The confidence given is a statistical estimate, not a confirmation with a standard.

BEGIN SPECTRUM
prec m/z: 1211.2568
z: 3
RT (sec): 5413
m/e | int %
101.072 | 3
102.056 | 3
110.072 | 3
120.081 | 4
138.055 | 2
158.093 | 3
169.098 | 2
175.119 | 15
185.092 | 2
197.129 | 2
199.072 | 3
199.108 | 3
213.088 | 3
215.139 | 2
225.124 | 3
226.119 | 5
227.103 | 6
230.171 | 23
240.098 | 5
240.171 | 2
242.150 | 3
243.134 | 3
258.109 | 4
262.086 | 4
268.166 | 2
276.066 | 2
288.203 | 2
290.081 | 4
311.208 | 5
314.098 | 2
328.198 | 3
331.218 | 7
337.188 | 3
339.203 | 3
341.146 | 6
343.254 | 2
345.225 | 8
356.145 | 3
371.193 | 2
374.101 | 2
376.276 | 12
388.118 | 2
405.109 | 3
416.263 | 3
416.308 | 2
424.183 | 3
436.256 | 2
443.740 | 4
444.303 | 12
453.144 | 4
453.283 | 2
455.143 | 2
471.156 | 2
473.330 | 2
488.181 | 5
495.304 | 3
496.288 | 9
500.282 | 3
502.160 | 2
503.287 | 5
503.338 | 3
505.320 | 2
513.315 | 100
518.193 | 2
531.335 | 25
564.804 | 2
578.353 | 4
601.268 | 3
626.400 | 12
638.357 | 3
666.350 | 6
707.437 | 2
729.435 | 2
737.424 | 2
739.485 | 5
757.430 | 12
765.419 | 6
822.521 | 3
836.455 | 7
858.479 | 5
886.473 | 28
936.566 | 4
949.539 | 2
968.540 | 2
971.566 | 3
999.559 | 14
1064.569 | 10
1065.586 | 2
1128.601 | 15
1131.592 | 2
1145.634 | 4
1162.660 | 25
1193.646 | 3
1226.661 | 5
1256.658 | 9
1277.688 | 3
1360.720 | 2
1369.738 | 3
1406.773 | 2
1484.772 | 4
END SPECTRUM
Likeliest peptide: (tmt)-TLSPEELEQLDC(cam)ELQEM(ox)DPENM(ox)LLPAGLR (prob. 0.99)
Mods: a TMT 6/10/11-plex tag on the N-terminus, carbamidomethylation on C12, oxidation on M17 and oxidation on M22
Elemental formula: C150[13C]4H252N37[15N]O56S3
Monoisotopic mass: 3630.7306 Da
Error: +4.9 ppm
Share of listed intensity explained: 76%
Bond coverage: 18 of 28
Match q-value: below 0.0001
Order not fixed by the main ion series: P4-E5, C12-D18, P19-M22
Labelled peaks: 101.072: immonium Q, 102.056: immonium E, 158.093: y1-NH3, 169.098: int PA, 175.119: y1, 185.092: int SP, 199.108: int PE-CO, 213.088: int DP, 215.139: int EL-CO, 225.124: int EL-H2O, 226.119: int PAG, 227.103: int PE, 230.171: cleaved tag, 240.098: int EQ-H2O, 242.150: int QL, 243.134: int EL, 258.109: int EQ, 262.086: int NM(ox), 276.066: int DC(cam), 288.203: y2, 290.081: int C(cam)E, 328.198: y3-NH3, 331.218: b1, 339.203: int LPAG, 341.146: int PEN, 345.225: y3, 356.145: int PEE, 371.193: int LEQ, 405.109: int DC(cam)E, 416.263: y4, 416.308: a2, 444.303: b2, 488.181: int PENM(ox), 496.288: y5-NH3, 503.338: a3, 513.315: y5, 518.193: int LDC(cam)E, 531.335: b3, 601.268: int PENM(ox)L, 626.400: y6, 729.435: a5, 739.485: y7, 757.430: b5, 822.521: y8-CH4SO, 858.479: a6, 886.473: b6, 936.566: y9-CH4SO, 971.566: a7, 999.559: b7, 1128.601: b8, 1162.660: y11-CH4SO, 1226.661: y11, 1256.658: b9, 1277.688: y12-CH4SO, 1369.738: b10, 1484.772: b11

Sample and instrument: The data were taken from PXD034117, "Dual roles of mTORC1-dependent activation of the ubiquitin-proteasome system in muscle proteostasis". Material from Mus musculus was analysed. The sample: material: skeletal muscle. Protease used: trypsin. The instrument used was Q Exactive HF.